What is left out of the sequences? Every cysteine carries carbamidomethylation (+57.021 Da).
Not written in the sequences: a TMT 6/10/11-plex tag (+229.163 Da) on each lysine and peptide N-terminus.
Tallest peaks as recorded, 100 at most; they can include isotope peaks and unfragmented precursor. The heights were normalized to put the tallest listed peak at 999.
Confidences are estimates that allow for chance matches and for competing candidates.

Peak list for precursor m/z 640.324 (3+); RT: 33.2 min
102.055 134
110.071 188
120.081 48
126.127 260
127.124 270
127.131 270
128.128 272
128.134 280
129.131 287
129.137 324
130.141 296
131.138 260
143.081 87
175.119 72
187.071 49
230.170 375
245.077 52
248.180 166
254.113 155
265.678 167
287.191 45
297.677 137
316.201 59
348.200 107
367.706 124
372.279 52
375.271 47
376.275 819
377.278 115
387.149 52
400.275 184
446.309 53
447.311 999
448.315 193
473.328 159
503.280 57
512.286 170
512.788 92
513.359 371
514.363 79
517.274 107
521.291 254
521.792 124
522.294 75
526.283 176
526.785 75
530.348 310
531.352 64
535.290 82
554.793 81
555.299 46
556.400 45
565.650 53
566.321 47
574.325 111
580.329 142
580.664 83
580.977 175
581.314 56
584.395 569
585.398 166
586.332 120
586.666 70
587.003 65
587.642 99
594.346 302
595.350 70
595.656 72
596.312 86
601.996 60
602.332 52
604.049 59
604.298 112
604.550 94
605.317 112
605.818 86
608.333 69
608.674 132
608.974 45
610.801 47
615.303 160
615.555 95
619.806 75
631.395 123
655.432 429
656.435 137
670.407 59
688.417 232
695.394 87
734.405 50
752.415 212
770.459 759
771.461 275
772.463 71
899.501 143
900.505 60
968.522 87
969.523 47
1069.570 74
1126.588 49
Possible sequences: {"GILAADES(ph)TGTM(ox)AK": "90%", "GILAADEST(ph)GTM(ox)AK": "10%"}
Chemical formula: C72[13C]8H138N17[15N]2O30PS
Calculated mass: 1917.9524 Da
Intensity explained: 70%
From protein: Fructose-bisphosphate aldolase B (aldob, Q8JH71)
Position in protein: 29-42
Neutral mass: 1917.950 Da
Annotation, taking the likeliest candidate:
102.06,immonium E
126.13,reporter ion
127.12,reporter ion
127.13,reporter ion
128.13,reporter ion
128.13,reporter ion
129.13,reporter ion
129.14,reporter ion
130.14,reporter ion
131.14,reporter ion
143.08,int. AA
187.07,int. AD
230.17,intact tag
245.08,int. DE
265.68,y3-64(2+)
287.19,b1
297.68,y3(2+)
316.20,y4-64(2+)
348.20,y4(2+)
367.71,y5-18(2+)
372.28,a2
376.28,y1
377.28,y1 13C
387.15,int. AADE
400.28,b2
447.31,y2
448.32,y2 13C
513.36,b3
514.36,b3 13C
530.35,y3-64
531.35,y3-64 13C
556.40,a4
584.40,b4
585.40,b4 13C
594.35,y3
595.35,y3 13C
631.40,y4-64
655.43,b5
656.44,b5 13C
688.42,y5-64
695.39,y4
734.41,y5-18
752.42,y5
770.46,b6
771.46,b6 13C
772.46,b6 13C2
899.50,b7
900.51,b7 13C
968.52,b8-98
969.52,b8-98 13C
1069.57,b9-98
1126.59,b10-98

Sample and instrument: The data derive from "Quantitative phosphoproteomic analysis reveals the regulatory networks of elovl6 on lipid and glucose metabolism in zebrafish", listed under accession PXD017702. The material is from Danio rerio. Digestion protease: trypsin. Instrument = Q Exactive Plus; fragmentation = HCD.